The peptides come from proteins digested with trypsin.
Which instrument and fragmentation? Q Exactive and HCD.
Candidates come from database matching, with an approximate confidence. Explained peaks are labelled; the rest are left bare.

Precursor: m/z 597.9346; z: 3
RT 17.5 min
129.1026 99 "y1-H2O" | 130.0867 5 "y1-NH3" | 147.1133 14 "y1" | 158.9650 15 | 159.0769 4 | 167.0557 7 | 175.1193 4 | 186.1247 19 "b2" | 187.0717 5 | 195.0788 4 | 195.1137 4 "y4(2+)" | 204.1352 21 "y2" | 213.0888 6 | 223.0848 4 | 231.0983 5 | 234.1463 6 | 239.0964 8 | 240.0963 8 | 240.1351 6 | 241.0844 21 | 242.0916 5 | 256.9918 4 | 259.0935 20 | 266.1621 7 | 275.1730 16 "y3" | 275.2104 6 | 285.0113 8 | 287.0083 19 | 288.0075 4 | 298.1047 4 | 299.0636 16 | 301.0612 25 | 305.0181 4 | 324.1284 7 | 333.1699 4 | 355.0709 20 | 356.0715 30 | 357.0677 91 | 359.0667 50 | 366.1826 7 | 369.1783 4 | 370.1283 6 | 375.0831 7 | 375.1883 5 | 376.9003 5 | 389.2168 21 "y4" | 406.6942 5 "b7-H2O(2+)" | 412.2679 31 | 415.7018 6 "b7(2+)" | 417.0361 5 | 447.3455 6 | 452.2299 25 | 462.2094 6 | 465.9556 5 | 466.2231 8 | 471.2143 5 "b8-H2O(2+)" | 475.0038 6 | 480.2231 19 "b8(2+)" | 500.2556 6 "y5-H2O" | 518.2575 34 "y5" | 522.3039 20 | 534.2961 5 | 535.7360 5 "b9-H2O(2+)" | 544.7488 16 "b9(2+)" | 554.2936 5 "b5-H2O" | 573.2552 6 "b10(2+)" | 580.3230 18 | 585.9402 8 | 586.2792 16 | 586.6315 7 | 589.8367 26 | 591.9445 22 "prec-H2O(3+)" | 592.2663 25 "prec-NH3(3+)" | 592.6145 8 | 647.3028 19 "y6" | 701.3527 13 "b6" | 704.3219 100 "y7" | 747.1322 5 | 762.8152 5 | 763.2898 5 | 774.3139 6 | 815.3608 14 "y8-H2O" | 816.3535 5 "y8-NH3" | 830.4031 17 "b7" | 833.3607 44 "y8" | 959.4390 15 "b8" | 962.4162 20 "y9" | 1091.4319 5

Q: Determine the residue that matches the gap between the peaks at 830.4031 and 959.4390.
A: A gap of 129.0359 fits glutamate (E), residue mass 129.0426.

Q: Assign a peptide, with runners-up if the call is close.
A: GKKEEEEEEGEENAGK
Confidence: 99%